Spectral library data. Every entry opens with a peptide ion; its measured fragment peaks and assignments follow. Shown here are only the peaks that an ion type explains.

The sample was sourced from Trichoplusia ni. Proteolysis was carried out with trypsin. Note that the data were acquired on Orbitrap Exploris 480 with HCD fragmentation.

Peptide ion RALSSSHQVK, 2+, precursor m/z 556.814
129.103 ... 0.108 y1-H2O
130.087 ... 0.048 y1-NH3
147.114 ... 0.139 y1
228.172 ... 0.034 y2-H2O
246.183 ... 0.124 y2
266.127 ... 0.037 int. HQ
356.231 ... 0.067 y3-H2O
357.214 ... 0.086 y3-NH3
361.192 ... 0.032 b7-H2O 2+
370.198 ... 0.270 b7 2+
374.242 ... 0.052 y3
425.224 ... 0.055 b8-H2O 2+
425.715 ... 0.049 b8-NH3 2+
434.228 ... 1.000 b8 2+
469.763 ... 0.082 y9-H2O 2+
475.252 ... 0.039 b9-NH3 2+
483.762 ... 0.212 b9 2+
511.301 ... 0.029 y4
515.298 ... 0.022 b5
547.810 ... 0.057 precursor-H2O 2+
548.304 ... 0.154 precursor-NH3 2+
574.334 ... 0.024 a6
584.320 ... 0.023 b6-H2O
602.330 ... 0.140 b6
711.396 ... 0.095 a7
721.381 ... 0.025 b7-H2O
722.366 ... 0.020 b7-NH3
739.390 ... 0.462 b7
839.454 ... 0.046 a8
850.419 ... 0.017 b8-NH3
867.449 ... 0.142 b8
938.524 ... 0.057 a9
966.521 ... 0.044 b9
Conf.: 0.95

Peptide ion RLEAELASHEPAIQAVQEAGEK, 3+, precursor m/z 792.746
129.104 ... 0.066 y1-H2O
169.099 ... 0.156 int. PA
333.180 ... 0.119 y3
404.219 ... 0.156 y4
495.266 ... 0.215 b9-H2O 2+
504.271 ... 0.527 b9 2+
559.786 ... 0.069 b10-H2O 2+
568.793 ... 1.000 b10 2+
580.351 ... 0.081 int. PAIQAV
617.320 ... 0.236 b11 2+
620.837 ... 0.252 y12 2+
652.840 ... 0.240 b12 2+
653.341 ... 0.287 b12 2+ 13C
661.322 ... 0.175 y6
709.383 ... 0.208 b13 2+
712.408 ... 0.123 b6
760.390 ... 0.094 y7
773.410 ... 0.137 b14 2+
783.444 ... 0.139 b7
786.751 ... 0.184 precursor-H2O 3+
808.935 ... 0.183 b15 2+
831.428 ... 0.194 y8
852.461 ... 0.080 b8-H2O
870.474 ... 0.701 b8
942.467 ... 0.096 y9-NH3
959.488 ... 0.188 y9
1007.538 ... 0.186 b9
1072.577 ... 0.171 y10
1108.582 ... 0.118 a10
1136.578 ... 0.440 b10
1143.611 ... 0.142 y11
1240.658 ... 0.976 y12
1369.719 ... 0.082 y13
Conf.: 0.99

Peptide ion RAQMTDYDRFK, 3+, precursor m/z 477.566
120.081 ... 0.042 immonium F
129.103 ... 0.084 y1-H2O
130.087 ... 0.069 y1-NH3
136.077 ... 0.472 immonium Y
147.114 ... 0.063 y1
178.607 ... 0.116 b3 2+
199.072 ... 0.027 int. TD-H2O
211.120 ... 0.027 b2-NH3
217.083 ... 0.037 int. TD
225.646 ... 0.097 y3 2+
228.147 ... 0.144 b2
285.646 ... 0.060 b5-H2O 2+
294.183 ... 0.028 y2
294.652 ... 0.047 b5 2+
328.211 ... 0.141 a3
339.179 ... 0.039 b3-NH3
356.206 ... 1.000 b3
364.692 ... 0.206 y5 2+
422.207 ... 0.057 y6 2+
433.256 ... 0.029 y3-NH3
435.202 ... 0.044 int. YDR
450.285 ... 0.157 y3
459.252 ... 0.295 a4
470.221 ... 0.040 b4-NH3
471.565 ... 0.059 precursor-H2O 3+
472.731 ... 0.034 y7 2+
487.248 ... 0.395 b4
547.304 ... 0.041 y4-H2O
548.286 ... 0.058 y4-NH3
550.230 ... 0.037 int. DYDR
560.301 ... 0.039 a5
560.752 ... 0.026 b9-NH3 2+
565.313 ... 0.304 y4
569.263 ... 0.087 b9 2+
570.286 ... 0.053 b5-H2O
588.295 ... 0.062 b5
628.799 ... 0.029 y10-H2O 2+
685.314 ... 0.039 b6-H2O
686.297 ... 0.065 b6-NH3
703.324 ... 0.388 b6
710.366 ... 0.052 y5-H2O
711.353 ... 0.063 y5-NH3
728.378 ... 0.443 y5
825.393 ... 0.071 y6-H2O
826.383 ... 0.069 y6-NH3
843.405 ... 0.517 y6
926.443 ... 0.051 y7-H2O
944.453 ... 0.220 y7
981.414 ... 0.040 b8
Conf.: 0.99

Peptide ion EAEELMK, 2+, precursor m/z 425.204
129.103 ... 0.736 y1-H2O
130.087 ... 0.469 y1-NH3
147.114 ... 1.000 y1
173.093 ... 0.272 a2
183.078 ... 0.533 b2-H2O
201.088 ... 0.093 b2
260.144 ... 0.085 y2-H2O
278.155 ... 0.777 y2
312.121 ... 0.229 b3-H2O
330.132 ... 0.050 b3
354.168 ... 0.180 int. EEL-H2O
372.179 ... 0.142 int. EEL
391.239 ... 0.346 y3
441.164 ... 0.146 b4-H2O
502.272 ... 0.188 y4-H2O
520.283 ... 0.374 y4
631.316 ... 0.337 y5-H2O
649.327 ... 0.378 y5
720.364 ... 0.114 y6
Conf.: 0.99